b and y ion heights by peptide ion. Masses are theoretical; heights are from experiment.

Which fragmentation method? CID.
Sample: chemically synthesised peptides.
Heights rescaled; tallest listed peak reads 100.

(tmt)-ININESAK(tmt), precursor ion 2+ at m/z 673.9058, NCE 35
343.254  45 b1, 376.276  40 y1, 447.313  18 y2, 457.297  50 b2, 502.782  2 y7^2
534.345  63 y3, 570.381  36 b3, 663.387  16 y4, 684.424  13 b4, 777.430  75 y5
813.467  54 b5, 890.514  24 y6, 900.499  20 b6, 971.536  23 b7, 1004.557  100 y7

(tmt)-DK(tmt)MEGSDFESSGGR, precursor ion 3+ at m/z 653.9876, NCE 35
289.162  2 y3, 345.197  17 b1, 351.731  7 b2^2, 376.194  3 y4, 417.251  9 b3^2
463.226  31 y5, 481.773  47 b4^2, 510.283  8 b5^2, 553.799  9 b6^2, 592.269  7 y6
611.313  100 b7^2, 629.754  2 y12^2, 684.847  11 b8^2, 739.337  54 y7, 749.368  59 b9^2
792.884  7 b10^2, 808.383  38 y13^2, 833.496  1 b3, 836.400  7 b11^2, 854.364  5 y8
864.911  5 b12^2, 893.422  26 b13^2, 941.396  3 y9, 962.538  1 b4, 998.417  18 y10
1127.460  3 y11, 1258.500  3 y12

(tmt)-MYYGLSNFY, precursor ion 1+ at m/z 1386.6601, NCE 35
524.274  21 b2, 687.337  33 b3, 744.359  40 b4, 857.443  56 b5, 863.393  2 y7
944.475  34 b6, 1026.457  4 y8, 1058.518  68 b7, 1205.586  100 b8

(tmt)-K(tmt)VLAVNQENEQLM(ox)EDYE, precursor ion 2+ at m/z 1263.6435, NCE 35
555.193  3 y4, 587.428  14 b1, 670.919  3 b8^2, 686.497  13 b2, 702.229  3 y5
727.940  8 b9^2, 792.461  19 b10^2, 799.581  23 b3, 815.313  4 y6, 856.491  51 b11^2
870.618  27 b4, 913.033  59 b12^2, 943.371  4 y7, 969.686  43 b5, 986.551  27 b13^2
1051.072  22 b14^2, 1072.414  2 y8, 1083.729  17 b6, 1108.585  100 b15^2, 1186.457  4 y9
1190.117  41 b16^2, 1211.788  15 b7, 1315.500  1 y10, 1340.830  24 b8, 1443.558  2 y11
1454.873  13 b9, 1557.601  4 y12, 1583.916  23 b10, 1656.669  1 y13, 1711.974  18 b11
1727.707  2 y14, 1825.058  15 b12, 1840.791  1 y15

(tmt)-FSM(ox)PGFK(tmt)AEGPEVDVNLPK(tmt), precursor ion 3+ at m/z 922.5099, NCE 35
376.276  9 y1, 473.328  100 y2, 586.413  9 y3, 611.306  9 b3, 700.456  18 y4
735.397  55 b9^2, 763.908  18 b10^2, 799.524  45 y5, 876.955  18 b12^2, 984.003  73 b14^2
1001.075  9 y14^2, 1013.619  9 y7, 1033.537  18 b15^2, 1078.112  45 y16^2, 1090.559  27 b16^2
1147.101  64 b17^2, 1195.146  9 y18^2, 1296.736  36 y10

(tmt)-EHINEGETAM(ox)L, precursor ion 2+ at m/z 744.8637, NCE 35
279.137  12 y2, 350.174  4 y3, 359.213  2 b1, 426.724  1 b5^2, 451.222  6 y4
455.235  1 b6^2, 496.272  5 b2, 519.756  9 b7^2, 570.280  17 b8^2, 605.799  38 b9^2
609.356  13 b3, 637.286  5 y6, 679.316  100 b10^2, 723.399  9 b4, 766.329  2 y7
852.441  15 b5, 880.372  6 y8, 909.463  5 b6, 993.456  2 y9, 1038.505  29 b7
1130.515  1 y10, 1139.553  11 b8, 1210.590  29 b9